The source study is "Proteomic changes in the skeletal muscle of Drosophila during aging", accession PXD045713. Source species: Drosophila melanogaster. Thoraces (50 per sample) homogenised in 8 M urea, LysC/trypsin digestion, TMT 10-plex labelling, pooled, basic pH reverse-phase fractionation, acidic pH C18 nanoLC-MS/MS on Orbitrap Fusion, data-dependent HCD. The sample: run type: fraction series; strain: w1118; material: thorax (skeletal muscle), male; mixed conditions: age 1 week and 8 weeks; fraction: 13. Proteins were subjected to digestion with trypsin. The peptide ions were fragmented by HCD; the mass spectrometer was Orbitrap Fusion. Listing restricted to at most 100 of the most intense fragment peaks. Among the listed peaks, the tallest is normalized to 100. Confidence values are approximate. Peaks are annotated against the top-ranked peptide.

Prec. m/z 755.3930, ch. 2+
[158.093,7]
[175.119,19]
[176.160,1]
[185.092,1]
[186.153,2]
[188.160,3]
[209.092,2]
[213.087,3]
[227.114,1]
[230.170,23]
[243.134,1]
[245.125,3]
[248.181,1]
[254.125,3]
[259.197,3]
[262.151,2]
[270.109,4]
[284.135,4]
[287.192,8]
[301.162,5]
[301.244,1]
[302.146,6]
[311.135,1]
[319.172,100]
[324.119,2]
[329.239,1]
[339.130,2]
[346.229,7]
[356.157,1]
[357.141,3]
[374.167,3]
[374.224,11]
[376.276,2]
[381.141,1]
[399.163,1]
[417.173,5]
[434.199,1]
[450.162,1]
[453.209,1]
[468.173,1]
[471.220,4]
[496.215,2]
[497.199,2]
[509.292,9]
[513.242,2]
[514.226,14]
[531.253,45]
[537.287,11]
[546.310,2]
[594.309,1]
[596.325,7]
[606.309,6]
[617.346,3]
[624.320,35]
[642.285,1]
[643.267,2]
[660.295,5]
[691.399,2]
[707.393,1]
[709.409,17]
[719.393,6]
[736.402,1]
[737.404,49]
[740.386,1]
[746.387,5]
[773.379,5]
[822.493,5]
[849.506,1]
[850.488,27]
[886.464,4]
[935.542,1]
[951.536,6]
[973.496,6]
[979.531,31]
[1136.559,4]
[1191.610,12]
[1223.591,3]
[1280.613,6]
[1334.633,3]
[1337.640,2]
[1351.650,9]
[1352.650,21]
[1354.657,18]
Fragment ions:
* 175.119 = y1
* 262.151 = y2
* 319.172 = y3
* 434.199 = y4
* 531.253 = y5
* 660.295 = y6
* 773.379 = y7
* 886.464 = y8
* 973.496 = y9
* 1136.559 = y10
* 1223.591 = y11
* 287.192 = b1
* 374.224 = b2
* 537.287 = b3
* 624.320 = b4
* 737.404 = b5
* 850.488 = b6
* 979.531 = b7
* 1191.610 = b9
* 158.093 = y1-NH3
* 245.125 = y2-NH3
* 301.162 = y3-H2O
* 302.146 = y3-NH3
* 417.173 = y4-NH3
* 513.242 = y5-H2O
* 514.226 = y5-NH3
* 642.285 = y6-H2O
* 643.267 = y6-NH3
* 606.309 = b4-H2O
* 719.393 = b5-H2O
* 259.197 = a1
* 346.229 = a2
* 509.292 = a3
* 596.325 = a4
* 709.409 = a5
* 822.493 = a6
* 951.536 = a7
* 746.387 = precursor-H2O 2+
* 185.092 = int(PD-CO)
* 213.087 = int(PD)
* 243.134 = int(IE)
* 270.109 = int(PDG)
* 357.141 = int(PDGS)
* 230.170 = intact tag
Best candidate: (+229.16)-GSYSLIEPDGSR, secure, 99%
Source protein: Cuticular protein 64Ad (Cpr64Ad, Q9VZF9) | Taxon: Drosophila melanogaster | Neutral mass: 1508.771 Da